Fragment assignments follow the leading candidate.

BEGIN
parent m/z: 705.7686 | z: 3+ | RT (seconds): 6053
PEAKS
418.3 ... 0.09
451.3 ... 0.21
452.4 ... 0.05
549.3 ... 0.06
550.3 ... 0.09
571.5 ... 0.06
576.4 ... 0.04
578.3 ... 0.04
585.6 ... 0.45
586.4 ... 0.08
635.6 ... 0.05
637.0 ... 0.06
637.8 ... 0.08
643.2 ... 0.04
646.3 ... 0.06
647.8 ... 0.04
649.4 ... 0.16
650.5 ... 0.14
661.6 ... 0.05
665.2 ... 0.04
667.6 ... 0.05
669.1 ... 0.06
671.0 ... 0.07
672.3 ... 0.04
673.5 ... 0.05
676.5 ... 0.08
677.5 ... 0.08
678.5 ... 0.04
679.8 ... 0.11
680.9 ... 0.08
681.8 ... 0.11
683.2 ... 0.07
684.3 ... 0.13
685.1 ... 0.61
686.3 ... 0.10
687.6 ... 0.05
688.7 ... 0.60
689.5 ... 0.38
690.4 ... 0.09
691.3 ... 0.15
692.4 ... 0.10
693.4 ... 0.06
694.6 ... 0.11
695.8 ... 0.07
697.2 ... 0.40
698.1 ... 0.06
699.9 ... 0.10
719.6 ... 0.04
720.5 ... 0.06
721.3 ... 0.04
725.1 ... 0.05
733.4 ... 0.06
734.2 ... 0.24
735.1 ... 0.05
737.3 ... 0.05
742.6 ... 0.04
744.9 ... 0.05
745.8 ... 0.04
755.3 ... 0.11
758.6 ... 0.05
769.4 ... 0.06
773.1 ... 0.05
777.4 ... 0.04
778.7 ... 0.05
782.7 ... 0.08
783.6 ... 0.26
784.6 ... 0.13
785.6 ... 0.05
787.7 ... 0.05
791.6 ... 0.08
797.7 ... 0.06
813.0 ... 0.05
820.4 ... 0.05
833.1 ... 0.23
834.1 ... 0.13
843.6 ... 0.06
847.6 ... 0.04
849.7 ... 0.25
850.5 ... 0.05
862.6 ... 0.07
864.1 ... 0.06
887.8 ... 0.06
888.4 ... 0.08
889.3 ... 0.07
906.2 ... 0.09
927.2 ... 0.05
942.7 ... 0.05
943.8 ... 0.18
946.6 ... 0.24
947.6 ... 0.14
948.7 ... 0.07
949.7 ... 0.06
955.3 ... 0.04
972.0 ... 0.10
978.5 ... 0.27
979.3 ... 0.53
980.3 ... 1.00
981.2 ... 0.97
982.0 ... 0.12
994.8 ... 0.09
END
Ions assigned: {"b1": 418.3, "y1": 451.3, "y1 isotope": 452.4, "y2": 550.3, "b5²⁺": 585.6, "y3": 649.4, "prec-H2O³⁺": 699.9, "b4": 737.3, "b9²⁺": 783.6, "b10²⁺": 833.1, "y10²⁺ or y5": 849.7, "y6": 946.6, "y6 isotope": 947.6}
Possible identities:
1. (tmtpro)-LMTSK(tmtpro)PAEVVK(tmtpro) (confidence 99%)
Mods: a TMTpro tag on the N-terminus, a TMTpro tag on K5 and a TMTpro tag on K11; Theoretical neutral mass: 2114.2955 Da; Precursor mass error: -5.4 ppm; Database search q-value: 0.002; Protein: Integrator complex subunit 4 (INTS4, Q96HW7); Position in protein: 787-797; Species: Homo sapiens; Measured neutral mass: 2114.284 Da

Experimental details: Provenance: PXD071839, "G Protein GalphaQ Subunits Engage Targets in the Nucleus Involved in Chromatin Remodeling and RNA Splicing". The sample derives from Homo sapiens. The sample: strain: HEK293A; material: cells; extract: streptavidin pulldown of biotinylated proteins; multiplexed conditions: Galphaq(Q209L)-TurboID, Galphaq(wild type)-TurboID, TurboID-CaaX control. Proteins were digested with trypsin. Mass spectrometer Orbitrap Fusion, fragmentation CID. The fragment scans are low resolution (about ±0.5 m/z).